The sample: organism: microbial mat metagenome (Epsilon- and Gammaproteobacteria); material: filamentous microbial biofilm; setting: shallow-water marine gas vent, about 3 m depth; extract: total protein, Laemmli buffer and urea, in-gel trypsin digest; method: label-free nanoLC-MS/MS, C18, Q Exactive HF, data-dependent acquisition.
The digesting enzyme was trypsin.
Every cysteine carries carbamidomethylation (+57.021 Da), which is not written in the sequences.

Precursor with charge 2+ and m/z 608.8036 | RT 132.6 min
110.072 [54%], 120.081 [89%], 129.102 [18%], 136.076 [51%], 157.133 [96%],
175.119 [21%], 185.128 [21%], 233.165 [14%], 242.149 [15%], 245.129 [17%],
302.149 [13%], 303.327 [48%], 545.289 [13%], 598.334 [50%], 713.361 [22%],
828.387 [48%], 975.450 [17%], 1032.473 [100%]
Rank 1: ALGFDDYFIR
ID confidence: secure, 99%
Error: +0.2 ppm | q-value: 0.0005 | Order not fixed by the main ion series: A1-L2, Y7-I9
Interpreted peaks:
110.072 [54%] ?, 120.081 [89%] imm(F), 129.102 [18%] ?, 136.076 [51%] imm(Y), 157.133 [96%] a2,
175.119 [21%] y1, 185.128 [21%] b2, 233.165 [14%] ?, 242.149 [15%] b3, 245.129 [17%] ?,
302.149 [13%] ?, 303.327 [48%] ?, 545.289 [13%] ?, 598.334 [50%] y4, 713.361 [22%] y5,
828.387 [48%] y6, 975.450 [17%] y7, 1032.473 [100%] y8